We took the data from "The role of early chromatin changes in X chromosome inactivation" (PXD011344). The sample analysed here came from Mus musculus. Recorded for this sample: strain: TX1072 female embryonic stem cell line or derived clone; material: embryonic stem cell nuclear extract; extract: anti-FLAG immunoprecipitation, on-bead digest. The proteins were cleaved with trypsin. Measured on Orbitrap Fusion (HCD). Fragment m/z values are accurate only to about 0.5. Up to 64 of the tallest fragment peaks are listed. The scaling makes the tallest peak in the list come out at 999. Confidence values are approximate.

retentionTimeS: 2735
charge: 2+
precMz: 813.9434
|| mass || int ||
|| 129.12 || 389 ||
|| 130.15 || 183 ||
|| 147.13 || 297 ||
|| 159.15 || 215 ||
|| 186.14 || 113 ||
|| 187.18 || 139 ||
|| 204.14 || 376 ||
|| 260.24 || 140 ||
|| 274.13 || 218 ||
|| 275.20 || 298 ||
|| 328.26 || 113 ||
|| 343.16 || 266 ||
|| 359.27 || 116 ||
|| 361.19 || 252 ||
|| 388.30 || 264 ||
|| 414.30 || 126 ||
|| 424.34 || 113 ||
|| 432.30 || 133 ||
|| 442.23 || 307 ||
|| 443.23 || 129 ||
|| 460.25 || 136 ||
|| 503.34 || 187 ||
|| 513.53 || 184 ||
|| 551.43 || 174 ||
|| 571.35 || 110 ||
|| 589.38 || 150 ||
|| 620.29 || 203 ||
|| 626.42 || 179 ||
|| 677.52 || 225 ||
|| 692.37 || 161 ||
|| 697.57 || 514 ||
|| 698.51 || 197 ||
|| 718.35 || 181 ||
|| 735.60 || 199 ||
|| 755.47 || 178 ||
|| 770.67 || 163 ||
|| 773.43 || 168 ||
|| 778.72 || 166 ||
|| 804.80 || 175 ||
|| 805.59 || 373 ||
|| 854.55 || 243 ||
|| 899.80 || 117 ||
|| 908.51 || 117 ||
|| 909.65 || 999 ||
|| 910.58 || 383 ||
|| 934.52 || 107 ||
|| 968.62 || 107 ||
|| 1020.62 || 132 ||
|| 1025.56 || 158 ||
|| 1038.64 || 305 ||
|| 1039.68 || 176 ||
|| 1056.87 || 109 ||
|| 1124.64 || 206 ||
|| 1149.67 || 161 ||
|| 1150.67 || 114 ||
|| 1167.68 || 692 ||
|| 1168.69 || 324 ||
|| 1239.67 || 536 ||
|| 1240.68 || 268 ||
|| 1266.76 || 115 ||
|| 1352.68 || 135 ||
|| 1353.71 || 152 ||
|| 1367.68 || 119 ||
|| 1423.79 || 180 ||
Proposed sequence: AGDRLIEVNGVDLAGK
Confidence: 0.99
Also possible: none
Mods: none
Molecular formula: C69H119N21O24
Theoretical neutral mass: 1625.8737 Da
Share of listed intensity explained: 34%
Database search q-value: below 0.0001
From protein: Partitioning defective 3 homolog (Pard3, Q99NH2)
Protein positions: 507-522
Neutral mass: 1625.872 Da
Order not fixed by the main ion series: R4-I6
Peak labels: 1239.67 is b12+; 129.12 is b2+; 204.14 is y2+; 275.20 is y3+; 147.13 is y1+; 1240.68 is b12+ iso1; 388.30 is y4+; 854.55 is b8+; 1124.64 is b11+; 503.34 is y5+; 1423.79 is b14+; 626.42 is b6+; 755.47 is b7+; 773.43 is y8+; 778.72 is y15++; 692.37 is y13++; 1025.56 is b10+; 187.18 is y2-NH3+; 1352.68 is b13+; 186.14 is y2-H2O+; 968.62 is b9+